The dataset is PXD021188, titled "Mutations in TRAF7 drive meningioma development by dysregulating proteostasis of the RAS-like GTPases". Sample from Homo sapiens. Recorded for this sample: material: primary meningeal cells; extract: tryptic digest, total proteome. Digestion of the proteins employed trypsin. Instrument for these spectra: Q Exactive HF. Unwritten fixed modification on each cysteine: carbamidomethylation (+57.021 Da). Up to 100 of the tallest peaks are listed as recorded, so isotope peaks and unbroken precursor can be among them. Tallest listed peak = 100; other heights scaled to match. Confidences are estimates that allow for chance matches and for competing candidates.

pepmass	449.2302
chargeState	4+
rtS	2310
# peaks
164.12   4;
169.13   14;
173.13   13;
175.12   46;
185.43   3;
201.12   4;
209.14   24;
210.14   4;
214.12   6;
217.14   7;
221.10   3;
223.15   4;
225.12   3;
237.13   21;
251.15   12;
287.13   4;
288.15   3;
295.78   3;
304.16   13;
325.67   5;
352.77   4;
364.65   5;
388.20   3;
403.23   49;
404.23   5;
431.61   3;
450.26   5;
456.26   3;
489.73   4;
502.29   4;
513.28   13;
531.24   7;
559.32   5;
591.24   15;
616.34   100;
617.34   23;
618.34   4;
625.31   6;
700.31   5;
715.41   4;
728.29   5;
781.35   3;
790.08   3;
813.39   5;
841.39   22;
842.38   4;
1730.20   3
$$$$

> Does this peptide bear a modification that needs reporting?
No, nothing to report.

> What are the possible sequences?
HVCGHHLHTVGGVVER
Certainty: 99%

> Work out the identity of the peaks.
int. TV-CO = 173.13 | y1 = 175.12 | int. TV = 201.12 | a2 = 209.14 | a2 13C = 210.14 | int. VGG = 214.12 | int. HL-CO = 223.15 | b2 = 237.13 | int. HL = 251.15 | y2-NH3 = 287.13 | y2 = 304.16 | b6++ = 364.65 | y3 = 403.23 | y3 13C = 404.23 | b8++ = 489.73 | y4 = 502.29 | b9-H2O++ = 531.24 | y5 = 559.32 | b5 = 591.24 | y6 = 616.34 | y6 13C = 617.34 | a6 = 700.31 | y7 = 715.41 | b6 = 728.29 | a7 = 813.39 | b7 = 841.39

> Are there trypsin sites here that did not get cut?
No missed cleavages.